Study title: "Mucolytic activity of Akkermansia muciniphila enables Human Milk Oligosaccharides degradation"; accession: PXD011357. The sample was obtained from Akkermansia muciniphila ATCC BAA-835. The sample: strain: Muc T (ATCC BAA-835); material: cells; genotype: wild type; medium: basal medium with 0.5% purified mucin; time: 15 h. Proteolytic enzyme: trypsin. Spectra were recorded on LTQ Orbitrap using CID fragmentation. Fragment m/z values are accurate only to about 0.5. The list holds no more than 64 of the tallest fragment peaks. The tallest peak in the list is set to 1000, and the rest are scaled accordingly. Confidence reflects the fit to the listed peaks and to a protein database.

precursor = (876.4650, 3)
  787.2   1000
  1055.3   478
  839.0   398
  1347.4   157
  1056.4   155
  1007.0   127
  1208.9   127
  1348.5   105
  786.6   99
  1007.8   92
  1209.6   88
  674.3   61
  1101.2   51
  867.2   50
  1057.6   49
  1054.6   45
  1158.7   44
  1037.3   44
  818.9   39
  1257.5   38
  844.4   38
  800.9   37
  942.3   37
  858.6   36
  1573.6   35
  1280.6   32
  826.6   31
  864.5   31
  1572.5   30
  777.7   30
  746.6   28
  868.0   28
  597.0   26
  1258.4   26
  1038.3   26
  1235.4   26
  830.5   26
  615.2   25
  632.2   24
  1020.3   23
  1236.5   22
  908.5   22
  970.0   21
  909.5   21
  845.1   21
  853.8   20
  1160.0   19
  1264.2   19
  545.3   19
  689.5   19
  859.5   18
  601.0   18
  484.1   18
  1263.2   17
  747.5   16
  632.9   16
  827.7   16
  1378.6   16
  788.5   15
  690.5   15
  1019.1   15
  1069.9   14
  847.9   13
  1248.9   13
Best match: IPTDSTPVEDPKPTEGSVILQLYK
Match confidence: confident, 99%
Other contenders: none in contention
Mods: none; Elemental formula: C118H191N27O40; Theoretical neutral mass: 2626.3742 Da; Share of listed intensity explained: 61%; Backbone bonds with an ion: 9 of 23; Source protein: Tryptophan--tRNA ligase (trpS, B2ULC6); Taxon: Akkermansia muciniphila; Measured neutral mass: 2626.373 Da; Residues the ladder does not order: S5-T6, P7-E9, P11-K12, P13-V18, I19-K24
Labelled peaks:
777.7: y6
674.3: y12++
787.2: y14++
844.4: y15++
1007.0: y18++
1101.2: y20++
1158.7: y21++
1208.9: y22++
839.0: y23+++
615.2: b6
1055.3: b10
1280.6: b12
858.6: y7-H2O
859.5: y7-H2O 13C
1056.4: b10 13C